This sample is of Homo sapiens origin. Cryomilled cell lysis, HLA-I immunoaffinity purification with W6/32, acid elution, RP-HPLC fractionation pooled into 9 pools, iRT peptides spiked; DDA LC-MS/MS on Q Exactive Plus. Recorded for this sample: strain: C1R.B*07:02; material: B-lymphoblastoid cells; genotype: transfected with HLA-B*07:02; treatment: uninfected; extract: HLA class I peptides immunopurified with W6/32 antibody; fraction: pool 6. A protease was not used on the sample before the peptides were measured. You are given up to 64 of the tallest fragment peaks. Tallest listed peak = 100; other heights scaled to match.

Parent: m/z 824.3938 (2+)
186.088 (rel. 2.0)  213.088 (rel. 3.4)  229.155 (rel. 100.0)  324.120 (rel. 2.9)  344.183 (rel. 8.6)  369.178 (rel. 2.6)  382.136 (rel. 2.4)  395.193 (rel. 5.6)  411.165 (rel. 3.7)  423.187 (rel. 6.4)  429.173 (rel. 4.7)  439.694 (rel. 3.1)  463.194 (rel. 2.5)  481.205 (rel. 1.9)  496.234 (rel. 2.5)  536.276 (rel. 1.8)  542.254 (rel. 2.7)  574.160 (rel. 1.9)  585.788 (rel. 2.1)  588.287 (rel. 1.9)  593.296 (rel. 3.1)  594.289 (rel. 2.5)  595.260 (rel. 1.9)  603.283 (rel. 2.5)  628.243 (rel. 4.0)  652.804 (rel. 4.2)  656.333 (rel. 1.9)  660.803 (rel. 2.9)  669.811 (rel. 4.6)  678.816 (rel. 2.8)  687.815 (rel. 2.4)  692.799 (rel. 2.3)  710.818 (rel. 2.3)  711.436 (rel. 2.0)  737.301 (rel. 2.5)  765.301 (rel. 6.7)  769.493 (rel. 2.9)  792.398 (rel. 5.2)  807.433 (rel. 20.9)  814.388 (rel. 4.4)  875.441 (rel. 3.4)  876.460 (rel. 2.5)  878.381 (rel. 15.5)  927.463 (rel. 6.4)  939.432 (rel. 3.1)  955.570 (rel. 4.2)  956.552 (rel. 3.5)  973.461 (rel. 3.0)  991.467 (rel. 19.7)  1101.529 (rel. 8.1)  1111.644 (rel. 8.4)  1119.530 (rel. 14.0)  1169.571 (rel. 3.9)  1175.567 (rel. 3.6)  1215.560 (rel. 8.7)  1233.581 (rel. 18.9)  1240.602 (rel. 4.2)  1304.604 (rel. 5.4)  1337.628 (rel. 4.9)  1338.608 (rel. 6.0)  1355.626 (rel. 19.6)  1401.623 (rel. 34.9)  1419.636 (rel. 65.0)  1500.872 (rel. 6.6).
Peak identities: 229.155 y2, 344.183 y3, 382.136 b3, 481.205 b4, 628.243 b5, 765.301 b6, 878.381 b7, 439.694 b7^2, 991.467 b8, 496.234 b8^2, 1119.530 b9, 1233.581 b10, 1304.604 b11, 652.804 b11^2, 1419.636 b12, 463.194 b4-H2O, 814.388 b7-CH4SO, 927.463 b8-CH4SO, 973.461 b8-H2O, 1101.529 b9-H2O, 1169.571 b10-CH4SO, 1215.560 b10-H2O, 1240.602 b11-CH4SO, 1355.626 b12-CH4SO, 1401.623 b12-H2O, 737.301 a6, 792.398 prec-CH4SO^2, 186.088 internal-NA, 213.088 internal-DP, 429.173 internal-QNAD
First choice: EDHVM[Oxidation]HLLQNADPL
ID confidence: 0.99
Mods: oxidation on M5; Chemical formula: C70H110N20O24S; Bonds covered: 10 of 13; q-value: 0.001; Measured neutral mass: 1646.773 Da; Residues the ladder does not order: E1-H3, P13-L14